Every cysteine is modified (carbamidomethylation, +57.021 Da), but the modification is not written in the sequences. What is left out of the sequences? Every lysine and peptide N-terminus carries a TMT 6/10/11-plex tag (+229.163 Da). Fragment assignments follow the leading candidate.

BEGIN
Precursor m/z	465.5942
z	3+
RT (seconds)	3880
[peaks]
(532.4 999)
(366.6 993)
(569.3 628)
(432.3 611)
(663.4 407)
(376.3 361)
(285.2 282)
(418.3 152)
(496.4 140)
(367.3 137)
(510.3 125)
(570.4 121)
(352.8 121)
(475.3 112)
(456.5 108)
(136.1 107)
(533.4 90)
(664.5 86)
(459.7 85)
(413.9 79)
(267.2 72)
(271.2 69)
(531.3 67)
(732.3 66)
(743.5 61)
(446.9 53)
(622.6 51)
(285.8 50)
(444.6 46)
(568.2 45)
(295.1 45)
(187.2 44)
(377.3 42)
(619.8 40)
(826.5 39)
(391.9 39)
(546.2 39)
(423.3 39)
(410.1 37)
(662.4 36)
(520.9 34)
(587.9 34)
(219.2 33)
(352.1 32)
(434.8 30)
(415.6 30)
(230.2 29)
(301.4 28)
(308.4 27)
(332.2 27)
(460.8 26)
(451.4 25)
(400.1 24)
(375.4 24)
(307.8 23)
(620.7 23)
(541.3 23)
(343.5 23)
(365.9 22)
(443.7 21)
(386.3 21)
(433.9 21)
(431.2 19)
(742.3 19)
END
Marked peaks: 376.3 [y1 +K]; 475.3 [y2 +V]; 532.4 [y3 +G]; 663.4 [y4 +M]; 332.2 [y4^2]; 826.5 [y5 +Y]; 413.9 [y5^2]; 569.3 [b3 +AMH]; 285.2 [b3^2]; 732.3 [b4 +Y]; 366.6 [b4^2]; 510.3 [b7^2 +MGV]; 541.3 [a3]; 432.3 [b2 or b5^2]; 459.7 [precursor-H2O^3]; 136.1 [imm Y]; 377.3 [y1 iso1]; 533.4 [y3 iso1]; 570.4 [b3 iso1]; 664.5 [y4 iso1]
Leading candidate: AMHYMGVK
Confidence: 0.99
Other possibilities: n/a
Mods: only the fixed ones | Calculated monoisotopic mass: 1393.7616 Da | Observed mass: 1393.761 Da | Stretches of unproven order: A1-H3

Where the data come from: The sample material stems from Paratrimastix pyriformis. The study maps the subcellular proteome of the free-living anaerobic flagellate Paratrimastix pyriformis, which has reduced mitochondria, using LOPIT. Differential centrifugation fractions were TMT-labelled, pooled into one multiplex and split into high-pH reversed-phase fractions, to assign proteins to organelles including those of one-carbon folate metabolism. Sample conditions: material: cells; tmt channels: differential centrifugation subcellular fractions (LOPIT). The proteins were cleaved with trypsin. Fragmentation was carried out by CID, with Orbitrap Fusion as the instrument. Low-resolution MS/MS; allow 0.5 m/z on fragment masses.